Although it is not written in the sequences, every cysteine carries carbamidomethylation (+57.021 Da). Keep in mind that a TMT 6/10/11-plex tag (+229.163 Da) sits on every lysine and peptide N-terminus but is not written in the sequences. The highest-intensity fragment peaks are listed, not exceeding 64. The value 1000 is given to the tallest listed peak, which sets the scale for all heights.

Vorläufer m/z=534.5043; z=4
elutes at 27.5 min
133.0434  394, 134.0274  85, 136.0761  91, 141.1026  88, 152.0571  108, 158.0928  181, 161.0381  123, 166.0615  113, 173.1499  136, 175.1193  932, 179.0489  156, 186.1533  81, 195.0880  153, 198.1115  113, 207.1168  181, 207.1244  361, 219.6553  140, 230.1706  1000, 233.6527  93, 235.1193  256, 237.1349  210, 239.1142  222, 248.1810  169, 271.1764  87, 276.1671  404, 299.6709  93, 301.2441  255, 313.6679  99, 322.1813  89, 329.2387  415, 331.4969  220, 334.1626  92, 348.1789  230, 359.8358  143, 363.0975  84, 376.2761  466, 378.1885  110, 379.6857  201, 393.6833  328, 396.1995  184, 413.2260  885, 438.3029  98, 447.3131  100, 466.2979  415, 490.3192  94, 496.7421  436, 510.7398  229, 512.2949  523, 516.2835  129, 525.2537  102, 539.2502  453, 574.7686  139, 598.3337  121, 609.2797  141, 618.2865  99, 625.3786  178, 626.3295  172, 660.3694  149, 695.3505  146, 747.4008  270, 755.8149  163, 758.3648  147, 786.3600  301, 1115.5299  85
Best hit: VHCCPHGASCDLVHTR
Certainty: 99%
Modifications: only the fixed ones | Chemical formula: C84[13C]4H140N29[15N]O26S3 | Calculated mass: 2133.9822 Da | Precursor mass error: +2.8 ppm | Share of listed intensity explained: 70% | Bonds covered: 13 of 15 | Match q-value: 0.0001 | Species: Mus musculus | Order not fixed by the main ion series: P5-H6, C10-D11
Fragment assignments:
tag ion	230.1706
y1	175.1193
y3	413.2260
y4	512.2949
b7^2	539.2502
b2	466.2979
b1	329.2387
y2	276.1671
immonium C(cam)	133.0434
int. PH-CO	207.1244
b4^2	393.6833
b4	786.3600
int. PH	235.1193
a1	301.2441
b6^2	510.7398
int. HT	239.1142
int. VH	237.1349
y3-NH3	396.1995
y3^2	207.1168
y1-NH3	158.0928
y5	625.3786
b3	626.3295
b11^2	755.8149
int. HG	195.0880
a4	758.3648
b7^3	359.8358
b9-H2O^2	609.2797
b8^2	574.7686
a3	598.3337
y3-H2O^2	198.1115
b3^2	313.6679
b9^2	618.2865
a2	438.3029
b2^2	233.6527
y10	1115.5299
int. SCD	363.0975

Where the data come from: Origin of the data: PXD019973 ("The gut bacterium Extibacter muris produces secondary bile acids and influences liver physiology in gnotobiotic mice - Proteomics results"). The biological source of the sample is Mus musculus. Liver lysed in urea/CHAPS buffer, desalted, TMT-10-plex labelled; nano-UPLC (C18, 150 min gradient) on Q Exactive HF; search against mouse UniProt in ProteomeDiscoverer 2.2. Experimental condition: material: liver. Protease for the digest: trypsin. Instrument of acquisition: Q Exactive HF.